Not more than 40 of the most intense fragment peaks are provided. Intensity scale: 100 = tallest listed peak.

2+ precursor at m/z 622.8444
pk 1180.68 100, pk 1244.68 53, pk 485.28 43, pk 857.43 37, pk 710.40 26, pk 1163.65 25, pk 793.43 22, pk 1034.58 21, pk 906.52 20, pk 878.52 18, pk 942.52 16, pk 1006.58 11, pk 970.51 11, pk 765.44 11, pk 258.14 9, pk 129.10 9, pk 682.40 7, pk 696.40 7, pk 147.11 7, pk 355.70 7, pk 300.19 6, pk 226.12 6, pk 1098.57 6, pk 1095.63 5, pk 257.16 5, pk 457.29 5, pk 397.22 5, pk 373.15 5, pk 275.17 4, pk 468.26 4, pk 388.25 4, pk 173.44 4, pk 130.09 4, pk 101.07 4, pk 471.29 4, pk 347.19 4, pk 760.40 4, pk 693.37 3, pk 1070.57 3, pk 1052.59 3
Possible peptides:
  RTLNPQM(ox)LQK (near certain, 99%)
PTMs: oxidation on M7
Chemical formula: C52H93N17O16S
Error: +2.9 ppm
Source protein: Protein SDA1 homolog (SDAD1, Q9NVU7)
Protein's organism: Homo sapiens
Neutral mass: 1243.674 Da
Order not fixed by the main ion series: R1-N4, P5-Q6
Identified fragments: 1244.68 -> prec | 485.28 -> b4 | 857.43 -> b7 | 710.40 -> b6 | 793.43 -> b7-CH4SO | 1034.58 -> b9-CH4SO | 906.52 -> b8-CH4SO | 942.52 -> a8 | 970.51 -> b8 | 258.14 -> y2-NH3 | 129.10 -> y1-H2O | 682.40 -> a6 | 696.40 -> y6-CH4SO | 147.11 -> y1 | 355.70 -> b6++ | 1098.57 -> b9 | 257.16 -> y2-H2O | 457.29 -> a4 | 373.15 -> int(PQM(ox)) | 275.17 -> y2 | 468.26 -> b4-NH3 | 388.25 -> y3 | 130.09 -> y1-NH3 | 101.07 -> Imm-Q | 471.29 -> y4-CH4SO | 347.19 -> b6-NH3++ | 760.40 -> y6 | 693.37 -> b6-NH3 | 1070.57 -> y9-H2O

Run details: The origin of the sample is Homo sapiens. HLA class I immunopeptidome of a patient-derived epithelioid mesothelioma cell line, explored to find candidate tumor antigens (cancer testis antigens, endogenous retrovirus-derived and modified peptides) for vaccines. HLA-I peptides were immunoprecipitated from one cell line and fractionated into 10 pooled RP-HPLC fractions, each analysed by LC-MS/MS. No digest: the peptides were measured without adding a protease. The instrument used was Orbitrap Fusion.